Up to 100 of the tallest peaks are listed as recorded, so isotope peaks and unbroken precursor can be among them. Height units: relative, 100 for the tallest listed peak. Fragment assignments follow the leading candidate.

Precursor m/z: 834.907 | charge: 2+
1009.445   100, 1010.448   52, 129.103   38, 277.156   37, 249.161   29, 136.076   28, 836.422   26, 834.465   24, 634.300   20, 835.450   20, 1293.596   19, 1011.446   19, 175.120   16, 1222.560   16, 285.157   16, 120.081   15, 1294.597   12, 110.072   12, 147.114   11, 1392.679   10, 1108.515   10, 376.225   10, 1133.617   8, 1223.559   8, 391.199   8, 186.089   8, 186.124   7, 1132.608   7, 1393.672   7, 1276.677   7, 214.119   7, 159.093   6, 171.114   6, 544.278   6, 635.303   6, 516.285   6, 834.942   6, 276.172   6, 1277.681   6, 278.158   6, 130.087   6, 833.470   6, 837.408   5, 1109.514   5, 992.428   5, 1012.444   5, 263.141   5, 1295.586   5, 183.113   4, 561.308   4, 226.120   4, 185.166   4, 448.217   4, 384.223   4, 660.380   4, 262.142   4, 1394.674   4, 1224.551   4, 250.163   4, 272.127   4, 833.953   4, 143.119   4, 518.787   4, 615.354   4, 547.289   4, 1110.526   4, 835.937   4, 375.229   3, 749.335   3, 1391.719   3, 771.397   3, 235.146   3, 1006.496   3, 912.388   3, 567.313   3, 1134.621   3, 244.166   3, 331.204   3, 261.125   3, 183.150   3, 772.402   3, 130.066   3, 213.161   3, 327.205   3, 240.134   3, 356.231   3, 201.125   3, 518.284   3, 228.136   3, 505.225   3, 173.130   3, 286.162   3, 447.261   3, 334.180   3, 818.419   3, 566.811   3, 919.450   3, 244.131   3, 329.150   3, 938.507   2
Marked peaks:
immonium Y: 136.076
int(VA-CO): 143.119
int(VA): 171.114
y1: 175.120
int(AN): 186.089
int(NV-CO): 186.124
int(NV): 214.119
int(YV-CO): 235.146
a2: 249.161
a2 isotope: 250.163
int(PY): 261.125
int(YV): 263.141
b2: 277.156
b2 isotope: 278.158
int(VAN): 285.157
int(VAN) isotope: 286.162
int(QAE): 329.150
int(YVA): 334.180
b3: 376.225
int(VANV): 384.223
b4: 447.261
y8^2: 505.225
b5-NH3: 544.278
b5: 561.308
y5: 634.300
y5 isotope: 635.303
b6: 660.380
y6: 749.335
y7: 912.388
y8-NH3: 992.428
y8: 1009.445
y8 isotope: 1010.448
y8 2nd isotope: 1011.446
y8 3rd isotope: 1012.444
y9: 1108.515
y9 isotope: 1109.514
y9 2nd isotope: 1110.526
y10: 1222.560
y10 isotope: 1223.559
y11: 1293.596
y11 isotope: 1294.597
y12: 1392.679
y12 isotope: 1393.672
y12 2nd isotope: 1394.674
Peptide: IYVANVPYDMQAER 0.99
Mods: none | Molecular formula: C74H113N19O23S | Matched intensity: 61% | Bond coverage: 9 of 13 | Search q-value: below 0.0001 | Precursor neutral mass: 1667.799 Da | Order not shown by the fragments: I1-Y2, M10-E13

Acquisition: Digestion enzyme: trypsin. Fragmented by HCD.